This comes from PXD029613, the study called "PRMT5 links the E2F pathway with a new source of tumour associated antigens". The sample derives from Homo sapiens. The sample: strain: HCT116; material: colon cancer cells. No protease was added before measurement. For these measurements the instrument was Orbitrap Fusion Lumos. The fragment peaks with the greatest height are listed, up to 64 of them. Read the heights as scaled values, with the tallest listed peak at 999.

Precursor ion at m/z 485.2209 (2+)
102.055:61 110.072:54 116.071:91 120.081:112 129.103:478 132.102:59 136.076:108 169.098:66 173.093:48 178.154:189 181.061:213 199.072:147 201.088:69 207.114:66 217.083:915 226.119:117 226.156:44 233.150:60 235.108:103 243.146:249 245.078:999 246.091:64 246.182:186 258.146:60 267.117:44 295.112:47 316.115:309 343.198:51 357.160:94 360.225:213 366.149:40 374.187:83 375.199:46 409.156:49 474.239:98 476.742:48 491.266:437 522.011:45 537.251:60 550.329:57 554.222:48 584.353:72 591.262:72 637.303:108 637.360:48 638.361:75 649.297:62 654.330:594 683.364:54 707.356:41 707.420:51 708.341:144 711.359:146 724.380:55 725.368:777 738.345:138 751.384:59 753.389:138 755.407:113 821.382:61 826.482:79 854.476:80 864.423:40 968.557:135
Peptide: DEAYMNKV
Confidence: 99%
Elemental formula: C41H64N10O15S | Precursor error: -0.1 ppm | Protein match: Keratin, type II cytoskeletal 8 (KRT8, P05787) | Position in protein: 201-208
Labelled peaks:
102.055 61 imm(E)
110.072 54 ?
116.071 91 ?
120.081 112 ?
129.103 478 ?
132.102 59 ?
136.076 108 imm(Y)
169.098 66 ?
173.093 48 EA-28 internal
178.154 189 ?
181.061 213 ?
199.072 147 ?
201.088 69 EA internal
207.114 66 AY-28 internal
217.083 915 a2
226.119 117 ?
226.156 44 ?
233.150 60 ?
235.108 103 AY internal
243.146 249 NK internal
245.078 999 b2
246.091 64 MN internal
246.182 186 y2
258.146 60 ?
267.117 44 YM-28 internal
295.112 47 YM internal
316.115 309 b3
343.198 51 y3-17
357.160 94 ?
360.225 213 y3
366.149 40 AYM internal
374.187 83 MNK internal
375.199 46 ?
409.156 49 YMN internal
474.239 98 y4-17
476.742 48 ?
491.266 437 y4
522.011 45 ?
537.251 60 YMNK internal
550.329 57 ?
554.222 48 ?
584.353 72 ?
591.262 72 ?
637.303 108 y5-17
637.360 48 ?
638.361 75 ?
649.297 62 ?
654.330 594 y5
683.364 54 ?
707.356 41 ?
707.420 51 ?
708.341 144 y6-17
711.359 146 ?
724.380 55 ?
725.368 777 y6
738.345 138 ?
751.384 59 ?
753.389 138 ?
755.407 113 ?
821.382 61 ?
826.482 79 ?
854.476 80 ?
864.423 40 ?
968.557 135 ?